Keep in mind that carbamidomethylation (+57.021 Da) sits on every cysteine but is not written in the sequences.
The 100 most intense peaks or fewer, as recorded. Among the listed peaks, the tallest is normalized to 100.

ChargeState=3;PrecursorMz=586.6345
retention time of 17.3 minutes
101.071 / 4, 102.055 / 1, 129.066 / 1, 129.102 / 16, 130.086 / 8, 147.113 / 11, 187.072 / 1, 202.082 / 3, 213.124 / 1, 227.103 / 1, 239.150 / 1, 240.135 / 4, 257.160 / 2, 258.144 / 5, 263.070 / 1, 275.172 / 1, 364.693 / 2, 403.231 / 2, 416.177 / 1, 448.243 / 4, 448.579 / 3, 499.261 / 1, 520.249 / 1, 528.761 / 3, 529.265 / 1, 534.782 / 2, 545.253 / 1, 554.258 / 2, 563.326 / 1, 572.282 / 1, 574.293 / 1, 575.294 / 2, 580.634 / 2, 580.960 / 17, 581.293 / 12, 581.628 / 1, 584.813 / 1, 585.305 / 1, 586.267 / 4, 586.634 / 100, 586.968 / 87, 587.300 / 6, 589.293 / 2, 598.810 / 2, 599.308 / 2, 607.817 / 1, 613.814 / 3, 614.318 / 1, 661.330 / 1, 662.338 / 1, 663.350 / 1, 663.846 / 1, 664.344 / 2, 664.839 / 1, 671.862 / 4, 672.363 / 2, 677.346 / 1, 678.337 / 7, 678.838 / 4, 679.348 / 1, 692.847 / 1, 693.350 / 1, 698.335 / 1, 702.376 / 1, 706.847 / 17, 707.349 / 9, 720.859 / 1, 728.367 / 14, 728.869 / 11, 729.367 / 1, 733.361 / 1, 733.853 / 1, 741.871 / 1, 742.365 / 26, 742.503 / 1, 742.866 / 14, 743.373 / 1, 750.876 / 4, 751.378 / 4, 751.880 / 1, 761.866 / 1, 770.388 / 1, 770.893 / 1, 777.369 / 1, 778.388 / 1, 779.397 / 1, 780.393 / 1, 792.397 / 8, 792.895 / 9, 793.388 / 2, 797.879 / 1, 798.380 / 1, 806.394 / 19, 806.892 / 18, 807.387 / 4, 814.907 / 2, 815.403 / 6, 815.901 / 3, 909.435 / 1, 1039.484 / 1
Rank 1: SNVDRRQAEIGEGAQK
Assignment confidence: almost certain
Mods: none
Chemical formula: C70H120N26O27
Theoretical neutral mass: 1756.8816 Da
Precursor error: +0.0 ppm
Explained intensity: 79%
Precursor neutral mass: 1756.882 Da
Order taken from the database: S1-N2, V3-D4, Q7-E9
Peak annotations: 101.071 immonium Q, 102.055 immonium E, 129.066 int GA, 129.102 y1-H2O, 130.086 y1-NH3, 147.113 y1, 187.072 int GE, 202.082 b2, 257.160 y2-H2O, 258.144 y2-NH3, 275.172 y2, 364.693 b6^2, 403.231 y4, 416.177 b4, 520.249 b9-NH3^2, 528.761 b9^2, 529.265 b9^2 iso1, 572.282 b5, 580.634 p-H2O^3, 580.960 p-NH3^3, 581.293 p-NH3^3 iso1, 581.628 p-NH3^3 iso2, 586.634 p^3, 586.968 p^3 iso1, 587.300 p^3 iso2, 589.293 y6, 613.814 b11^2, 614.318 b11^2 iso1, 663.350 y12-NH3^2, 663.846 y12-NH3^2 iso1, 671.862 y12^2, 672.363 y12^2 iso1, 678.337 b12^2, 678.838 b12^2 iso1, 698.335 b13-NH3^2, 702.376 y7, 706.847 b13^2, 707.349 b13^2 iso1, 720.859 y13-NH3^2, 733.361 b14-H2O^2, 733.853 b14-NH3^2, 742.365 b14^2, 742.866 b14^2 iso1, 743.373 b14^2 iso2, 797.879 b15-NH3^2, 798.380 b15-NH3^2 iso1, 806.394 b15^2, 806.892 b15^2 iso1, 807.387 b15^2 iso2, 1039.484 b9-NH3

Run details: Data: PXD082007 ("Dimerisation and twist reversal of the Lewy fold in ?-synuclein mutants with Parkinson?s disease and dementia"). Biological source: Homo sapiens. Sample details: material: brain; extract: sarkosyl-insoluble fraction; method: label-free LC-MS/MS, Q Exactive Plus. The proteins had been digested by trypsin. Fragmented by HCD.